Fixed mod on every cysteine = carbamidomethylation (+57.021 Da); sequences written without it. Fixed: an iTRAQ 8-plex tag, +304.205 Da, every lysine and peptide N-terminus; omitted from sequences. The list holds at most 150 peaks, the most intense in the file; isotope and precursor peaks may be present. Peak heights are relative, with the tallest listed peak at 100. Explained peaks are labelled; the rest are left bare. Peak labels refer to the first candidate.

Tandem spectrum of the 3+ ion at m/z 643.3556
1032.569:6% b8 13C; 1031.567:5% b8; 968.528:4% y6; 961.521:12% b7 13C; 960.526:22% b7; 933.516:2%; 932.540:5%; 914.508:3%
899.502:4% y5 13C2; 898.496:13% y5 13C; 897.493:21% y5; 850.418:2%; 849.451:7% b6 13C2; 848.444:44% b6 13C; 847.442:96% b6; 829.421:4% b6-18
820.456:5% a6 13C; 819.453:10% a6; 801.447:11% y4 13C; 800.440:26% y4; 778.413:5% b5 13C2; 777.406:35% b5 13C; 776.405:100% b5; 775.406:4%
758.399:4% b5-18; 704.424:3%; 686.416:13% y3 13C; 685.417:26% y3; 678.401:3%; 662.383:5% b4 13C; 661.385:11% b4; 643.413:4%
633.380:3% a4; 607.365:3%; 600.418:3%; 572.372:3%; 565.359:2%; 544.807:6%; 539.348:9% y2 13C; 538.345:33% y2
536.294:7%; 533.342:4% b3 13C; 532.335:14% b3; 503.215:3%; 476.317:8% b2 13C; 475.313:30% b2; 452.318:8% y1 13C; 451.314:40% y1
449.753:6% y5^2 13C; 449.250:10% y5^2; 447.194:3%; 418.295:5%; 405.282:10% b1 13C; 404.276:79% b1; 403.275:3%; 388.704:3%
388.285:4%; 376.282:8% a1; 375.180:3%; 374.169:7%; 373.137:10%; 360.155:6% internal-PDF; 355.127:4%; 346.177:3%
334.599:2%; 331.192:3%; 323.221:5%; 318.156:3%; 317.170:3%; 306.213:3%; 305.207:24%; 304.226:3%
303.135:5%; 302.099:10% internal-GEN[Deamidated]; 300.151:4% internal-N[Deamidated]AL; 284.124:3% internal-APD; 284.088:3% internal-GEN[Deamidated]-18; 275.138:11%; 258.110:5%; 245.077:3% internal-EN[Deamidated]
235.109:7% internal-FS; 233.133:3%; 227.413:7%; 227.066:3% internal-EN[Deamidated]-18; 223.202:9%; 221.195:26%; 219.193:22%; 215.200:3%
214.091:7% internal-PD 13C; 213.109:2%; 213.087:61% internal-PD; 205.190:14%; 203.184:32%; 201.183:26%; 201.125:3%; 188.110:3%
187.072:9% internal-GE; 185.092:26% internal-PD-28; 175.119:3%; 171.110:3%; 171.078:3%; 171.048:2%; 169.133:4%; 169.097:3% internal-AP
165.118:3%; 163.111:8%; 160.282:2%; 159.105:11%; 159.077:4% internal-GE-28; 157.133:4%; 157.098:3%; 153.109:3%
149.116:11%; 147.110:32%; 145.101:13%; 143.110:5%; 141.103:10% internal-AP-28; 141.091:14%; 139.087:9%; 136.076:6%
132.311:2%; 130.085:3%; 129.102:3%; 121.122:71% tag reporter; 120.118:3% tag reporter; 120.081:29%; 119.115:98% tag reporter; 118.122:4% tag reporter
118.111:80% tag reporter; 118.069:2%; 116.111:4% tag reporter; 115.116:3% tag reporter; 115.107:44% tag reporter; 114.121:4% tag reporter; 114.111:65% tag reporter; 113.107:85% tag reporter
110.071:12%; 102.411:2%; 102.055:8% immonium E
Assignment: VAGEN[Deamidated]ALAPDFSK [almost certain, 99%]
Molecular formula: C72[13C]14H138N20[15N]2O27
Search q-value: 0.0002
Source protein: Multimerin-1 (MMRN1, A0A452FPQ0)
Residues: 1069-1081

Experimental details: In terms of species, the sample is from Capra hircus. Experimental condition: strain: Anhui white goat; material: ovary; itraq mix: prepubertal and pubertal ovaries. The digesting enzyme was trypsin. Spectra from Q Exactive HF.